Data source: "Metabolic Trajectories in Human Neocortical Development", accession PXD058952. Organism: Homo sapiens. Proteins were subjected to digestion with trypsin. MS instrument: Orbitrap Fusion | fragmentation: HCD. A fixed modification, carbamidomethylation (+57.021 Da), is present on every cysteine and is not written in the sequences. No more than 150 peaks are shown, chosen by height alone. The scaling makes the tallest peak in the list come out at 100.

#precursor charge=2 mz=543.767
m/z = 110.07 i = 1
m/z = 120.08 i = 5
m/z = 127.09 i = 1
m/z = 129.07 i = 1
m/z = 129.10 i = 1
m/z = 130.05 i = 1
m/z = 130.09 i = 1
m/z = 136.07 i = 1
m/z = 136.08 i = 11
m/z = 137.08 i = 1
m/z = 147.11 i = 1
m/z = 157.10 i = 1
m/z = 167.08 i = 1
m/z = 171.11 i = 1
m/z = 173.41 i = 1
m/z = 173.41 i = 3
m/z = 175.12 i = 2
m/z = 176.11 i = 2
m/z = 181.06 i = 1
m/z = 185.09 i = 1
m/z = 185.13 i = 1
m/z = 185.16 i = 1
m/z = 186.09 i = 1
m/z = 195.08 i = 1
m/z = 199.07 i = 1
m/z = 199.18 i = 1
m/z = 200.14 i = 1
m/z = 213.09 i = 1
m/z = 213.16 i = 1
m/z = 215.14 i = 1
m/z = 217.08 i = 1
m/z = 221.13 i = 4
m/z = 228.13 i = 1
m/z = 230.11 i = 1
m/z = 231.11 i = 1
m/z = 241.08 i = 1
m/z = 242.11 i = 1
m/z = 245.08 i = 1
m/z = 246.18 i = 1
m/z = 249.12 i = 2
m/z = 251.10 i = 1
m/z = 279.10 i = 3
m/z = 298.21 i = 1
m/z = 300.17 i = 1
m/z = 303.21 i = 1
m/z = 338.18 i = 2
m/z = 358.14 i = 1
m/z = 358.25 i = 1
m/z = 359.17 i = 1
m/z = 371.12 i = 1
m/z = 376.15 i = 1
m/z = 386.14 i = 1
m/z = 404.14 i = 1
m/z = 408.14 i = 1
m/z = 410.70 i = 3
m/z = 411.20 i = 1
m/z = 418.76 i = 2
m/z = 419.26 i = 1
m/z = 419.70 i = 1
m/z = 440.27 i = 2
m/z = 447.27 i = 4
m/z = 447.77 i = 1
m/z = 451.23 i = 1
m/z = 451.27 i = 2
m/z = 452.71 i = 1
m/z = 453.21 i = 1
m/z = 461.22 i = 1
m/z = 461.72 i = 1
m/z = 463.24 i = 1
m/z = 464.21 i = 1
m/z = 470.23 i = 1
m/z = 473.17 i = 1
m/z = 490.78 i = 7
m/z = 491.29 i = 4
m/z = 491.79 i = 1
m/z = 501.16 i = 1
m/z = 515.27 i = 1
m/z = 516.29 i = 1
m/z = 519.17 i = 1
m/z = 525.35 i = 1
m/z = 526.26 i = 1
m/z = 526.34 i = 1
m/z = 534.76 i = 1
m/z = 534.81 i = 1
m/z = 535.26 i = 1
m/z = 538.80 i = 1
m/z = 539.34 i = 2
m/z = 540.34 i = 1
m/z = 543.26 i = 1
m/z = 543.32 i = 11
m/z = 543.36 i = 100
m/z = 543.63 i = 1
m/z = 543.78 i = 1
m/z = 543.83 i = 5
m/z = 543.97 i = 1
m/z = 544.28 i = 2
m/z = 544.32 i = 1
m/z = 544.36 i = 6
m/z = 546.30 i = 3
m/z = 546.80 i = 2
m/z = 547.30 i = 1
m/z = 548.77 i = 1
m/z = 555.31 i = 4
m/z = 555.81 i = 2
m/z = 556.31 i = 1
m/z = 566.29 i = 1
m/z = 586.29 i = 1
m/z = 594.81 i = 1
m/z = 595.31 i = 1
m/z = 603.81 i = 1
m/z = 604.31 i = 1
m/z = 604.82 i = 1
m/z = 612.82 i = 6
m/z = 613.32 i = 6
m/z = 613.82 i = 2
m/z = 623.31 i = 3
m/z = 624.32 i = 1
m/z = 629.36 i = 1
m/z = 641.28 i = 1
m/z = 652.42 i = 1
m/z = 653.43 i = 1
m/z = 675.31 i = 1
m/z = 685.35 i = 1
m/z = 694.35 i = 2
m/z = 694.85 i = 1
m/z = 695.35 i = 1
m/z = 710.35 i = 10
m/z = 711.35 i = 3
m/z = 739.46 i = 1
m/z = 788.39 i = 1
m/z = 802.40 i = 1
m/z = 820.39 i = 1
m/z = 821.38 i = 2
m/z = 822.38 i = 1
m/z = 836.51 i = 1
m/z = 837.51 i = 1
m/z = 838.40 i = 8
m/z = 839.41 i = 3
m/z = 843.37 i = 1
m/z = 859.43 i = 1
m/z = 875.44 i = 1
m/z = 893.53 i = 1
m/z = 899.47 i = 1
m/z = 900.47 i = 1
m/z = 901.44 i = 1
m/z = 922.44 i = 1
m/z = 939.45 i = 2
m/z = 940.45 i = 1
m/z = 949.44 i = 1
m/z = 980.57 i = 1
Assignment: FTQSGDLYR
Estimated confidence: very high, 99%
Modifications: none
Elemental formula: C48H71N13O16
Calculated monoisotopic mass: 1085.5142 Da
Cleavages seen: 8 of 8
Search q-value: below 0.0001
Measured neutral mass: 1085.519 Da
Peak identities: 120.08: imm. F; 136.08: imm. Y; 137.08: imm. Y 13C; 175.12: y1; 221.13: a2; 230.11: int. TQ; 231.11: b2-H2O; 249.12: b2; 338.18: y2; 359.17: b3-H2O; 410.70: y7-H2O^2; 411.20: y7-H2O^2 13C; 419.70: y7^2; 451.27: y3; 461.22: y8-H2O^2; 461.72: y8-NH3^2; 464.21: b4; 470.23: y8^2; 534.76: prec-H2O^2; 566.29: y4; 623.31: y5; 624.32: y5 13C; 710.35: y6; 711.35: y6 13C; 820.39: y7-H2O; 821.38: y7-NH3; 822.38: y7-NH3 13C; 838.40: y7; 839.41: y7 13C; 939.45: y8; 940.45: y8 13C